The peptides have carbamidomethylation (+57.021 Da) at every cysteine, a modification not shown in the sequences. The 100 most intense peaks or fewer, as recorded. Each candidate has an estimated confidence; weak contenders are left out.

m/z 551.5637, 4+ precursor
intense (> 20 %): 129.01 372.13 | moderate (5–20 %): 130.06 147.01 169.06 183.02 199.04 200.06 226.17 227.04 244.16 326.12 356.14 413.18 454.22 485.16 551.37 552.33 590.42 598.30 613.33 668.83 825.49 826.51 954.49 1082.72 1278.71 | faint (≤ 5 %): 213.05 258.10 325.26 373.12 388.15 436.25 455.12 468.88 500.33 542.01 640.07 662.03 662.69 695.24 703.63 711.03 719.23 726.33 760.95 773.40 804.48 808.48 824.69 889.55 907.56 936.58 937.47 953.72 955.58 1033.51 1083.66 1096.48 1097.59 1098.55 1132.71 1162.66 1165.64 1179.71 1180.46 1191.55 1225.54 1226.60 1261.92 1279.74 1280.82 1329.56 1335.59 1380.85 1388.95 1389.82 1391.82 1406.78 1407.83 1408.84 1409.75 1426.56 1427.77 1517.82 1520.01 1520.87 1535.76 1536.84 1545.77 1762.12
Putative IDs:
  AKPEEEIKPVKEPDLKPQK | 99%
Intensity explained: 51% | Bond coverage: 11 of 18 | From protein: BRO1 domain-containing protein BROX (brox, A3KQV2) | Precursor neutral mass: 2202.226 Da | Order not shown by the fragments: A1-K2, P3-E4, E5-I7, P9-V10, P13-D14, P17-Q18
Interpreted peaks: y(1)-H2O (129.01), y(1) (147.01), b(2)-NH3 (183.02), y(2)-NH3 (258.10), y(3) (372.13), y(3) isotope (373.12), y(7)^2 (413.18), y(4) (500.33), y(9)^2 (542.01), y(5) (613.33), y(11)^2 (640.07), y(17)^3 (668.83), y(7)-NH3 (808.48), y(7) (825.49), y(7) isotope (826.51), y(15)^2 (889.55), y(8) (954.49), y(8) isotope (955.58), y(11) (1278.71), y(11) isotope (1279.74), y(12) (1406.78)

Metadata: Organism: Danio rerio. The sample was digested using trypsin. Acquired on LTQ Orbitrap with HCD. MS2 resolution: low (0.5 m/z tolerance).